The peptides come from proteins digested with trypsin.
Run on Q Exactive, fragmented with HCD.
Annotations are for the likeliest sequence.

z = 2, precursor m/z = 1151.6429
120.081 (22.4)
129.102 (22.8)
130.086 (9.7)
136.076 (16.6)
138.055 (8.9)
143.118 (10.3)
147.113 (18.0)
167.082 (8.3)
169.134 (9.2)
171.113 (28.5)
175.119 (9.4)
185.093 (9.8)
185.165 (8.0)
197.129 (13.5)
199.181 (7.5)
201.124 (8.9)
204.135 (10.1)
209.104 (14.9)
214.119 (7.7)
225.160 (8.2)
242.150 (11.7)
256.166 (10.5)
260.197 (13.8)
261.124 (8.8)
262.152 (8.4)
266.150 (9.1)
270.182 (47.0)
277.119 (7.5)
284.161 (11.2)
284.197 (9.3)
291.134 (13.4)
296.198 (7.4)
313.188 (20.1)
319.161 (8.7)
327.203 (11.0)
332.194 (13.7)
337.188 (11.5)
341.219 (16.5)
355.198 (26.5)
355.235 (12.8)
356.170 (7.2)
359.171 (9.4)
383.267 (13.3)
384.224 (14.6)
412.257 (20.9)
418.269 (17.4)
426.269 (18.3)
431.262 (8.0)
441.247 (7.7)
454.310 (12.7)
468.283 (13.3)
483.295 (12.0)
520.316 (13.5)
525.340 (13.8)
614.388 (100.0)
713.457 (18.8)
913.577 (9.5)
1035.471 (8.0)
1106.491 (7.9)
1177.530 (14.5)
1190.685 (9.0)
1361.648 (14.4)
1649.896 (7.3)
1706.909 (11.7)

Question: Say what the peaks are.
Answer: y1 at 147.113, y2 at 260.197, y4 at 418.269, y6 at 614.388, y7 at 713.457, y9 at 913.577, y12 at 1190.685, y16 at 1649.896, y17 at 1706.909, b2 at 171.113, b3 at 270.182, b4 at 383.267, b5 at 454.310, b6 at 525.340, y1-18 at 129.102, y1-17 at 130.086, a2 at 143.118, internal-VP-28 at 169.134, internal-VP at 197.129, internal-SI at 201.124, internal-AAA at 214.119, internal-IAA at 256.166, internal-PVS-18 at 266.150, internal-PVS at 284.161, internal-VIA at 284.197, internal-VPV at 296.198, internal-IAAA at 327.203, internal-PVSA at 355.198, internal-VIAA at 355.235, internal-PFN at 359.171, internal-PVSAI at 468.283, Imm-F at 120.081, Imm-Y at 136.076

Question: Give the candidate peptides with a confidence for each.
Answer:
#1 AVVIAAAGPFNTGGYSIVPVSAIK: 99%

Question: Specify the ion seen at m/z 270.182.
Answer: m/z 270.182 is assigned as b3, that is, the first 3 residues (AVV), charge 1+.

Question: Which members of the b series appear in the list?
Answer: b2, b3, b4, b5 and b6.

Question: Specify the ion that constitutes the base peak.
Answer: m/z 614.388 is assigned as y6, that is, the last 6 residues (PVSAIK), charge 1+.